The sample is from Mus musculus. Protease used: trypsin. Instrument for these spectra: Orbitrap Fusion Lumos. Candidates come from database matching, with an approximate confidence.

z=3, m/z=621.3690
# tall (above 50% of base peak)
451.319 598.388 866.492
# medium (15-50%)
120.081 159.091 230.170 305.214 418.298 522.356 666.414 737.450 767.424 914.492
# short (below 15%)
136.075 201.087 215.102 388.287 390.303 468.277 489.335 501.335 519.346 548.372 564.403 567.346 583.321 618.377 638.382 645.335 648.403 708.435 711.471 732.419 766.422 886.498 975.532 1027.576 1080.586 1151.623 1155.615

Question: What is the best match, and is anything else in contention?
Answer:
1. (tmtpro)-ITFAEVDAIFK(tmtpro) [99%]

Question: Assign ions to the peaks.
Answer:
120.081 → imm(F)
201.087 → int(AE)
215.102 → int(VD)
305.214 → tag ion
390.303 → a1
418.298 → b1
451.319 → y1
501.335 → b2-H2O
519.346 → b2
598.388 → y2
648.403 → b3-H2O
666.414 → b3
711.471 → y3
737.450 → b4
866.492 → b5
1080.586 → b7
1151.623 → b8

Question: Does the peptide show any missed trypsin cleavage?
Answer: None present.

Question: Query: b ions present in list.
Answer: b1, b2, b3, b4, b5, b7 and b8.